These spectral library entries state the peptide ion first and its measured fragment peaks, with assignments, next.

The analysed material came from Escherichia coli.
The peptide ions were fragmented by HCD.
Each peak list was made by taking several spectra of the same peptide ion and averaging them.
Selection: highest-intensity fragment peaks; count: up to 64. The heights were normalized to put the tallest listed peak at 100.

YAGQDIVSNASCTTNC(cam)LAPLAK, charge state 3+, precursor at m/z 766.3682
158.092	3	?
169.097	3	internal AP
175.120	5	?
183.149	8	internal PL-CO
185.129	5	internal LA
185.165	3	?
199.181	16	?
200.139	4	y(2)-H2O
201.124	7	y(2)-NH3
202.082	10	internal SN
207.113	26	a(2)
211.144	9	internal PL
218.150	28	y(2)
227.176	8	?
229.118	7	internal DI
235.108	20	b(2)
242.150	4	?
244.093	6	internal QD
258.108	3	?
284.088	3	?
292.129	4	b(3)
301.115	13	internal GQD
309.155	5	?
315.130	3	?
328.187	4	internal DIV
331.234	6	y(3)
353.219	3	internal APLA
357.177	3	internal QDI
372.151	8	internal AGQD
374.190	4	?
386.204	4	?
392.185	3	?
410.278	3	y(4)-H2O
414.197	4	internal GQDI
420.185	6	b(4)
428.287	100	y(4)
440.215	3	?
457.241	3	?
481.314	3	?
485.233	4	?
499.324	34	y(5)
500.177	3	?
510.243	3	?
517.204	6	b(5)-H2O
535.214	11	b(5)
584.306	3	?
603.275	5	?
612.408	17	y(6)
620.305	6	a(6)
630.288	3	b(6)-H2O
631.278	3	b(6)-NH3
648.299	16	b(6)
719.375	3	a(7)
730.343	4	b(7)-NH3
747.367	17	b(7)
816.390	5	b(8)-H2O
948.438	4	b(9)
1019.481	5	b(10)
1133.539	17	?
1202.563	3	?
1220.572	18	?
1278.619	8	y(12)
1291.610	5	?
1492.684	3	?
Assignment confidence: 0.99

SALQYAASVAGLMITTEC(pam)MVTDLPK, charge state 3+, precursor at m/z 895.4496
101.071	13	Imm-Q
104.053	30	Imm-M
120.081	7	?
129.102	18	y(1)-H2O
130.086	12	y(1)-NH3
131.082	7	a(2)
131.118	6	?
136.076	10	Imm-Y
143.118	5	?
147.059	10	?
147.113	24	y(1)
159.076	19	b(2)
185.092	10	internal TT-H2O
185.129	6	internal AL
197.128	10	internal IT-H2O
203.103	7	internal TT
211.144	6	internal LP
212.103	6	?
215.139	7	internal IT
217.137	12	?
226.155	14	y(2)-H2O
227.139	8	y(2)-NH3
244.165	100	y(2)
272.160	22	b(3)
289.187	8	?
292.129	5	internal QY
297.156	6	?
306.094	6	internal C(pam)M
311.171	10	?
313.187	7	internal ALQ
357.250	24	y(3)
382.207	7	b(4)-H2O
400.218	16	b(4)
410.240	12	?
472.276	17	y(4)
510.262	7	?
541.280	7	?
545.272	7	b(5)-H2O
552.313	7	?
563.282	13	b(5)
573.324	36	y(5)
616.307	7	b(6)-H2O
634.322	12	b(6)
672.391	18	y(6)
687.346	6	b(7)-H2O
705.357	13	b(7)
731.369	7	?
774.378	7	b(8)-H2O
792.388	7	b(8)
802.414	9	?
803.429	20	y(7)
873.447	16	b(9)-H2O
891.452	7	b(9)
962.492	6	b(10)
977.477	32	y(8)
1001.502	11	b(11)-H2O
1019.513	18	b(11)
1068.588	30	?
1106.521	19	y(9)
1114.595	8	b(12)-H2O
1132.594	9	b(12)
1207.568	23	y(10)
1310.617	10	?
1421.695	11	y(12)
Assignment confidence: 0.99

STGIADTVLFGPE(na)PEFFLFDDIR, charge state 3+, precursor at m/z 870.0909
116.071	19	?
120.081	20	Imm-F
136.076	3	?
143.082	13	?
143.118	17	internal GI-CO
155.082	3	internal GP
161.092	18	a(2)
171.077	17	b(2)-H2O
171.113	5	internal GI
175.119	26	y(1)
183.077	2	?
189.088	15	b(2)
199.108	10	internal PE-CO
201.124	4	internal TV
227.103	18	internal PE
228.099	39	b(3)-H2O
233.166	4	?
242.151	2	internal GIA
246.109	18	b(3)
271.177	4	y(2)-NH3
284.125	4	?
288.121	3	internal ADT
288.204	100	y(2)
295.145	2	internal FF
313.189	5	?
331.199	15	a(4)
341.183	5	b(4)-H2O
359.194	6	b(4)
374.172	6	internal PEF
403.232	16	y(3)
518.259	5	y(4)
521.240	3	internal PEFF
665.327	18	y(5)
778.411	16	y(6)
802.375	7	y(13)(2+)
852.445	3	?
875.912	7	y(14)(2+)
880.444	5	?
881.418	3	?
924.449	4	?
925.478	18	y(7)
932.454	9	y(15)(2+)
952.442	7	?
981.989	6	y(16)(2+)
999.519	4	?
1032.511	15	y(17)(2+)
1056.539	3	?
1072.549	17	y(8)
1084.534	8	?
1090.028	17	y(18)(2+)
1094.546	3	?
1122.550	5	?
1125.545	47	y(19)(2+)
1178.542	4	?
1182.591	7	?
1201.590	8	y(9)
1210.598	25	y(21)(2+)
1282.634	9	a(13)
1298.646	27	y(10)
1310.631	13	b(13)
1316.552	4	?
1777.826	3	?
1891.853	4	?
1962.899	7	?
Assignment confidence: 0.99

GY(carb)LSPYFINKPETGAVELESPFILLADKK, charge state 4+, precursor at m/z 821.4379
120.081	10	Imm-F
127.087	6	?
129.102	19	y(1)-H2O
136.076	100	Imm-Y
147.113	5	y(1)
157.097	19	internal SP-CO
185.092	5	internal SP
193.097	24	?
201.123	16	internal LS
215.139	5	?
217.134	5	internal PF-CO
221.092	21	?
227.102	12	internal PE
229.118	6	internal VE
233.128	15	internal PY-CO
236.103	6	a(2)
245.129	6	internal PF
261.123	14	internal PY
264.098	63	b(2)
275.208	15	y(2)
286.139	23	?
328.149	5	internal PET
334.176	11	?
348.157	6	internal SPY
349.189	8	a(3)
358.212	5	internal PFI
364.187	5	?
377.181	27	b(3)
390.235	6	y(3)
408.191	16	internal PYF
421.208	13	?
456.208	6	internal PETGA
461.273	12	y(4)
464.215	11	b(4)
495.221	7	internal SPYF
521.276	6	internal PYFI
522.826	14	y(9)(2+)
555.280	6	internal PETGAV
566.342	11	y(10)(2+)
574.359	10	y(5)
609.808	5	?
628.843	9	?
659.357	6	?
684.316	7	?
687.441	16	y(6)
723.867	7	?
724.365	7	?
751.926	5	y(13)(2+)
800.537	5	?
914.494	16	?
916.511	7	?
940.513	7	y(25)(3+)
947.598	5	y(8)
1017.552	5	?
1027.576	5	?
1029.061	18	y(19)(2+)
1044.645	33	y(9)
1131.676	31	y(10)
1150.142	4	?
1255.668	6	?
1256.679	19	?
1260.717	20	y(11)
1373.805	12	y(12)
1502.845	10	y(13)
Assignment confidence: 0.99

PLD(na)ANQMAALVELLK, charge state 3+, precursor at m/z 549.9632
101.071	16	Imm-Q
102.055	32	Imm-E
104.053	21	Imm-M
110.072	19	?
120.081	14	?
129.066	10	?
129.102	56	y(1)-H2O
130.086	71	y(1)-NH3
136.076	7	?
143.119	11	?
147.113	86	y(1)
157.134	11	internal AL-CO
159.077	7	?
175.120	11	?
183.149	100	a(2)
185.129	7	internal AL
185.166	6	?
187.072	7	?
201.124	7	internal VE-CO
211.144	16	b(2)
215.140	7	internal EL-CO
229.118	25	internal VE
243.134	11	internal EL
260.197	45	y(2)
317.152	7	?
326.171	21	?
331.148	12	internal QMA
373.283	11	y(3)
397.206	13	?
432.192	8	?
467.705	9	?
475.719	7	?
502.327	11	y(4)
510.247	10	?
511.252	14	?
524.244	13	?
528.280	7	?
533.229	10	b(5)
589.774	12	?
601.398	7	y(5)
639.310	9	?
661.298	9	b(6)
679.404	8	?
750.440	7	?
807.491	15	?
808.506	7	?
809.360	7	?
878.531	27	?
906.412	9	a(9)
908.429	7	?
922.443	7	?
934.403	18	b(9)
936.419	8	?
950.434	18	?
1009.567	13	?
1019.503	8	a(10)
1037.466	9	?
1047.487	17	b(10)
1065.468	30	?
1150.554	15	?
1179.550	18	?
1247.620	8	a(12)
1263.639	20	?
1275.611	10	b(12)
Assignment confidence: 0.99